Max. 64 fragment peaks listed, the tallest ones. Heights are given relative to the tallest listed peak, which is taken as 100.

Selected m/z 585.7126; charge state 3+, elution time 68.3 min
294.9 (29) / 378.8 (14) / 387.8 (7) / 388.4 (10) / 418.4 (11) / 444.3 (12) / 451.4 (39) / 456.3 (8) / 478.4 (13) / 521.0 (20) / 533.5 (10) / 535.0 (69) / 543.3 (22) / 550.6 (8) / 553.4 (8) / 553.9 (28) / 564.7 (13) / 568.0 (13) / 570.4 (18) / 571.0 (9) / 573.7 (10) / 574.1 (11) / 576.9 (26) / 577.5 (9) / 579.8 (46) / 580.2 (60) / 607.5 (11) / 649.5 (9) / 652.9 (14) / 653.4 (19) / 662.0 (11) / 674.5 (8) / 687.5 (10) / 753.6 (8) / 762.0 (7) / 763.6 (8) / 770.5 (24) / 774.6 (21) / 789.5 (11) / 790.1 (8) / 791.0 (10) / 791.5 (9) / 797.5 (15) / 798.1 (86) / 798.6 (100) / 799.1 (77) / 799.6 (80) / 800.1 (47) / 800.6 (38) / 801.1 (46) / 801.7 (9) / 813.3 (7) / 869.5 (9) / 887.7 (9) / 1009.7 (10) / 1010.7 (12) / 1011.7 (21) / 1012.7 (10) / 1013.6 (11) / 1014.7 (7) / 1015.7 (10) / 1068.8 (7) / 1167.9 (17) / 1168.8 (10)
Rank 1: [TMTpro]-ARPVINIVHK[TMTpro]
P(correct): 80%
Competing matches: anything else, 20%
Precursor neutral mass: 1754.116 Da
Peak annotations: 294.9 -> y(2)^2; 451.4 -> y(1); 478.4 -> b(6)^2; 535.0 -> b(7)^2; 570.4 -> y(2)-H2O; 579.8 -> precursor-H2O^3; 652.9 -> b(9)^2; 687.5 -> y(3); 1068.8 -> b(7); 1167.9 -> b(8); 1168.8 -> b(8)+i

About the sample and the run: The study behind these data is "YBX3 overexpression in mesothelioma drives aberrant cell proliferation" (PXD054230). This sample is of Homo sapiens origin. The sample: material: cultured cells; extract: OOPS interface (RNA-bound proteins); mixed conditions: mesothelioma patient-derived cell lines 7T, 8T, 13T and healthy primary control cells. The digest was prepared with trypsin. MS/MS on Orbitrap Fusion Lumos, fragmentation by CID. Low-resolution MS/MS; allow 0.5 m/z on fragment masses.